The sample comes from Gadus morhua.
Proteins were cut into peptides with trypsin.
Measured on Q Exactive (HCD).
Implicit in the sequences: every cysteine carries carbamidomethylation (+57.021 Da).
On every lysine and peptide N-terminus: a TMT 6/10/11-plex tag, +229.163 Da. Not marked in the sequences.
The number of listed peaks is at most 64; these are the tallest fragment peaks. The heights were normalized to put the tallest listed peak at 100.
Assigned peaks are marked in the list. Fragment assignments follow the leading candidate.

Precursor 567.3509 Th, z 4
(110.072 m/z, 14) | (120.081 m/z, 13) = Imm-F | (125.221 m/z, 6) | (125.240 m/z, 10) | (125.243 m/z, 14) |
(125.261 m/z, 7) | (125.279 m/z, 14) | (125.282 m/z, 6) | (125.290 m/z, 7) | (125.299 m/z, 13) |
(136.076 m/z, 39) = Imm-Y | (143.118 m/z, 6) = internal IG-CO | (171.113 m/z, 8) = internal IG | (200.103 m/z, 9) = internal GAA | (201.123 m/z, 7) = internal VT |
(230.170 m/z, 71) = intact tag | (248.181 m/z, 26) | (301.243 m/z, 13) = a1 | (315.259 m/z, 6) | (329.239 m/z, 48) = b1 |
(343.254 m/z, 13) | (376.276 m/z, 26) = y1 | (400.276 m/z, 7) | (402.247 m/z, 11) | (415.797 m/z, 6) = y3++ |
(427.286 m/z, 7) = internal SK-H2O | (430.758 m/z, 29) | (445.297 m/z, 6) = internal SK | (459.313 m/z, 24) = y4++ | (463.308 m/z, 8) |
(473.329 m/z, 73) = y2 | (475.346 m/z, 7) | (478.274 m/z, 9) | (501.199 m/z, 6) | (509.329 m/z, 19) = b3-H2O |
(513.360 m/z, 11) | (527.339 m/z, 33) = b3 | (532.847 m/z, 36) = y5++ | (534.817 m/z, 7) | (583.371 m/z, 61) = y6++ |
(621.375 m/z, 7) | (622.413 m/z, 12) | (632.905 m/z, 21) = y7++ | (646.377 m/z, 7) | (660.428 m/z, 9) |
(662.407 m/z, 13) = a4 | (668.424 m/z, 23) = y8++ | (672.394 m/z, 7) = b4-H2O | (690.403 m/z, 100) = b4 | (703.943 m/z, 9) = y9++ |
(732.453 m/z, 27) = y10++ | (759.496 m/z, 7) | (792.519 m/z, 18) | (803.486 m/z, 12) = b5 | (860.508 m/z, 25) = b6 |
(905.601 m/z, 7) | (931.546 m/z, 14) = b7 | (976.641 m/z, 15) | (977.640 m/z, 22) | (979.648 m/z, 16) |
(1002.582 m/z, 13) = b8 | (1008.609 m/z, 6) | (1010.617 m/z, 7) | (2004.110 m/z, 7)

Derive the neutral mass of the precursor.
The neutral mass is 2265.374 Da, from (m/z − 1.00728) × 4.

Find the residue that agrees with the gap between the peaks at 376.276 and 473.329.
Difference 97.053, in line with proline (P) (residue mass 97.053).

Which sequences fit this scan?
VPTYIGAAVTFSKPK
Conf.: 99%
Other possibilities: none close

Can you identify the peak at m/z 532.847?
It is y5++ at m/z 532.847: the last 5 residues (FSKPK), charge 2+.

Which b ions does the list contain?
b1, b3, b4, b5, b6, b7 and b8.

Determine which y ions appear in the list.
y1, y2, y3, y4, y5, y6, y7, y8, y9 and y10.